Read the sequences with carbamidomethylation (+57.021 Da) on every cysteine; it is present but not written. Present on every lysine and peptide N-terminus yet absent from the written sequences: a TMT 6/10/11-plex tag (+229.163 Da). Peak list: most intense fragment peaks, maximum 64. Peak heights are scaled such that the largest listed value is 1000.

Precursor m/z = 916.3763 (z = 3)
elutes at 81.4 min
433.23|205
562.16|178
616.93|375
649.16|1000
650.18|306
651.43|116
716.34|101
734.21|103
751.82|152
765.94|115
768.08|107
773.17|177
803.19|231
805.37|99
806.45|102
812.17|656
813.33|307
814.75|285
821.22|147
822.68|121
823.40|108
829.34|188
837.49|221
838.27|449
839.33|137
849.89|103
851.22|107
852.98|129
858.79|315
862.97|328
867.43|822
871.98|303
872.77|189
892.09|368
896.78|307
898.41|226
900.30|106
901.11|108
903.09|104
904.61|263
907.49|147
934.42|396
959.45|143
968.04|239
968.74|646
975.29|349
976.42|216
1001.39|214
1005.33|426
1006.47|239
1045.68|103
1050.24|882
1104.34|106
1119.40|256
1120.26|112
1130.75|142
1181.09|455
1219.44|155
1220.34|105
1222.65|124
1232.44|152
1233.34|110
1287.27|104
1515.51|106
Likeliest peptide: EMDESLANLS(+79.97)EDEYYSEEER
Assignment confidence: 99%
Molecular formula: C108[13C]4H169N25[15N]O50PS | Calculated monoisotopic mass: 2746.1044 Da | Precursor error: +1.0 ppm | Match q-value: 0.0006 | Organism: Homo sapiens | Observed mass: 2746.107 Da
Peak assignments:
* 433.23 = y3
* 562.16 = y4
* 649.16 = y5
* 812.17 = y6
* 975.29 = y7
* 1104.34 = y8
* 1219.44 = y9
* 1515.51 = y11
* 814.75 = y12++
* 871.98 = y13++
* 907.49 = y14++
* 734.21 = b4
* 821.22 = b5
* 934.42 = b6
* 1005.33 = b7
* 1119.40 = b8
* 1232.44 = b9
* 968.74 = b14++
* 1050.24 = b15++
* 1222.65 = b18++
* 765.94 = y12-H3PO4++
* 898.41 = y14-H2O++
* 803.19 = b5-H2O
* 651.43 = b10-H3PO4++
* 773.17 = b12-H3PO4++
* 838.27 = b13-H3PO4++
* 959.45 = b14-H2O++
* 822.68 = y13-H3PO4++ or b12++
* 650.18 = y5 isotope
* 813.33 = y6 isotope
* 976.42 = y7 isotope
* 1006.47 = b7 isotope
* 1120.26 = b8 isotope
* 1220.34 = y9 isotope
* 1233.34 = b9 isotope

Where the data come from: Species: Homo sapiens. Digestion: trypsin. Instrument = Orbitrap Fusion Lumos; fragmentation = CID. Low-resolution MS/MS; allow 0.5 m/z on fragment masses.